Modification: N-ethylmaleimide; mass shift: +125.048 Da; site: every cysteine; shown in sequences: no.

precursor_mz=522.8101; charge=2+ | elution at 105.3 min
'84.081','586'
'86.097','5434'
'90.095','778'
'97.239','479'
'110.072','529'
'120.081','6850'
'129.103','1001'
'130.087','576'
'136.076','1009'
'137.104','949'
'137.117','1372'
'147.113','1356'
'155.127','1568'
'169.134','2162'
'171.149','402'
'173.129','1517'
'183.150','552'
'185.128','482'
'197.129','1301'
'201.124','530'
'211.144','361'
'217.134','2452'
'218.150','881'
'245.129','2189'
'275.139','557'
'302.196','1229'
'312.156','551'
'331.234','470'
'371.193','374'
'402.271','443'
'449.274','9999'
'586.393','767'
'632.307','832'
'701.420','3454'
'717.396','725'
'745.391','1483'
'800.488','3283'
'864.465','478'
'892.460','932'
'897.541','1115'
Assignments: 84.081 Imm-K-NH3, 86.097 Imm-L/I, 120.081 Imm-F, 129.103 y1-H2O, 130.087 y1-NH3, 147.113 y1, 169.134 PV-CO internal, 185.128 AL internal, 197.129 PV internal, 201.124 y2-NH3, 217.134 a2, 218.150 y2, 245.129 b2, 312.156 PVD internal, 331.234 y3, 371.193 DALA internal, 402.271 y4, 449.274 y9++, 586.393 y6, 701.420 y7, 800.488 y8, 897.541 y9
Assignment: FPVDALALAK
Assignment confidence: high
PTMs: none
Chemical formula: C50H81N11O13
Calculated mass: 1043.6015 Da
Matched intensity: 75%
Bond coverage: 8 of 9
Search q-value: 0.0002
Species: Drosophila melanogaster
Observed mass: 1043.606 Da
Order taken from the database: A5-L6

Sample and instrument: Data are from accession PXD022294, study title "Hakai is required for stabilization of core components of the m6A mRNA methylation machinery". Organism of origin: Drosophila melanogaster. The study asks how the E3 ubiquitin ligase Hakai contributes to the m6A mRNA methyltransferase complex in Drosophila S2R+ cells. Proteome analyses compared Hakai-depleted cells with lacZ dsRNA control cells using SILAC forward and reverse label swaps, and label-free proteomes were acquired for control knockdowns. Sample conditions: strain: S2R+; material: cells; silac mix: Hakai knockdown (heavy) vs lacZ control knockdown (light), forward. Digestion: trypsin. MS/MS on Q Exactive Plus, fragmentation by HCD.